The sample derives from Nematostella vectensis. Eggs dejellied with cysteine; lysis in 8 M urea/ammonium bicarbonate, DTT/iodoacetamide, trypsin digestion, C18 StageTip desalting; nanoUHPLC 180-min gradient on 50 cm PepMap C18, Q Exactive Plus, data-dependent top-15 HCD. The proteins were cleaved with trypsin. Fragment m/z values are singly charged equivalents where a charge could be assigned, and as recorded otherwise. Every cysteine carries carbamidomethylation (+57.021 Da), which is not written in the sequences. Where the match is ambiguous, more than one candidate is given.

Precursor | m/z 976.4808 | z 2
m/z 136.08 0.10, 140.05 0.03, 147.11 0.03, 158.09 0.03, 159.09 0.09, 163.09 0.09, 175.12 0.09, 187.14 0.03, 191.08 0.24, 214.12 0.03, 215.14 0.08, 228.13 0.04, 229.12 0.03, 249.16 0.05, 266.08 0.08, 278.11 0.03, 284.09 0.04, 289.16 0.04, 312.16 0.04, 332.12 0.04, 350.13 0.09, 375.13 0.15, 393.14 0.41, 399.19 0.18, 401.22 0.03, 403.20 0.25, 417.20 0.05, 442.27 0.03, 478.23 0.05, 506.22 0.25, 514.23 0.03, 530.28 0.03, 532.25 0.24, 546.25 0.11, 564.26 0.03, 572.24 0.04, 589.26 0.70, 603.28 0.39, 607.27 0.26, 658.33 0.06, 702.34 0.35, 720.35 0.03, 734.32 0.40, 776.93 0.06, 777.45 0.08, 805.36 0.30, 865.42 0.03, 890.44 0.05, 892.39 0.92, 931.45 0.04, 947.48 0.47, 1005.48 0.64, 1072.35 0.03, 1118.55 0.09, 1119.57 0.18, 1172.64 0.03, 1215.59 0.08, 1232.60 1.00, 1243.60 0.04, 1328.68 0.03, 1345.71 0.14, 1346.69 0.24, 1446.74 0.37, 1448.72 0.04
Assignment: (+43.01)-FSDLTINLLSAMAENNR - high
Precursor error: +0.1 ppm
Matched intensity: 80%
Order taken from the database: none
Annotated peaks: 158.09 = y_1-NH3 | 163.09 = a_1 | 175.12 = y_1 | 187.14 = int. LT-CO | 191.08 = b_1 | 215.14 = int. LT | 228.13 = int. IN | 229.12 = int. DL | 278.11 = b_2 | 289.16 = y_2 | 332.12 = int. MAE | 375.13 = b_3-H2O | 393.14 = b_3 | 403.20 = y_3 | 417.20 = int. SDLT | 442.27 = int. LTIN | 478.23 = a_4 | 506.22 = b_4 | 514.23 = y_4-H2O | 532.25 = y_4 | 589.26 = b_5-H2O | 603.28 = y_5 | 607.27 = b_5 | 702.34 = b_6-H2O | 720.35 = b_6 | 734.32 = y_6 | 805.36 = y_7 | 892.39 = y_8 | 947.48 = b_8 | 1005.48 = y_9 | 1118.55 = y_10 | 1215.59 = y_11-NH3 | 1232.60 = y_11 | 1446.74 = y_13